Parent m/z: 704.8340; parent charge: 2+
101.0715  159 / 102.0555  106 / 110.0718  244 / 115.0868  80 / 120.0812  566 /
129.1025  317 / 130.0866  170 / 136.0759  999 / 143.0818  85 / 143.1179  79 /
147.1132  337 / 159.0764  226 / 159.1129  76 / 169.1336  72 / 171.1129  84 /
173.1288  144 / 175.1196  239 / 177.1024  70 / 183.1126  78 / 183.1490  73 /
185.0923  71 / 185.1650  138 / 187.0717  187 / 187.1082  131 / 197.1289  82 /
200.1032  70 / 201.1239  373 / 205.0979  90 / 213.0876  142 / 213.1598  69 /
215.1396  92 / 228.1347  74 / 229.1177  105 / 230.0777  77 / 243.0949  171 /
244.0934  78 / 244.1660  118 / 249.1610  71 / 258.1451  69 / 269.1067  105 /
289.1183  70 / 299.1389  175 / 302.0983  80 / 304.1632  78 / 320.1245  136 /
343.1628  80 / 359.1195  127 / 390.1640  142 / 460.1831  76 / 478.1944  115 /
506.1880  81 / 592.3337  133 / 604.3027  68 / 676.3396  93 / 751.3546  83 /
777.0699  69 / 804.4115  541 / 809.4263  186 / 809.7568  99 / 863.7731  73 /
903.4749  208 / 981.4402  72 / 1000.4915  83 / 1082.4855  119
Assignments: 120.0812 = Imm-F, 129.1025 = y1-H2O, 130.0866 = y1-NH3, 147.1132 = y1, 159.0764 = a2, 187.0717 = b2, 244.0934 = int. ADG, 258.1451 = int. LSG, 302.0983 = b3, 304.1632 = int. GFV, 320.1245 = int. DGF, 359.1195 = b4, 478.1944 = a5, 506.1880 = b5, 592.3337 = y6, 804.4115 = y8, 903.4749 = y9
Ranked matches:
- DADGFVPDLSGSTK	firm
PTMs: none | Error: +1.2 ppm | Explained intensity: 36% | Species: Caenorhabditis elegans | Precursor neutral mass: 1407.653 Da | Order not fixed by the main ion series: D1-A2, P7-D8, L9-T13

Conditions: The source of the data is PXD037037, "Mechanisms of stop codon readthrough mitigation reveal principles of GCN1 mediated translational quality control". Species listed for the study: Caenorhabditis elegans and Homo sapiens. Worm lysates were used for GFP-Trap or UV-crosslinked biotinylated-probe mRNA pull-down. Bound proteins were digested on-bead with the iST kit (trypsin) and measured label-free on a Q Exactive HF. The protease used was trypsin. Instrument: Q Exactive HF; fragmentation: HCD.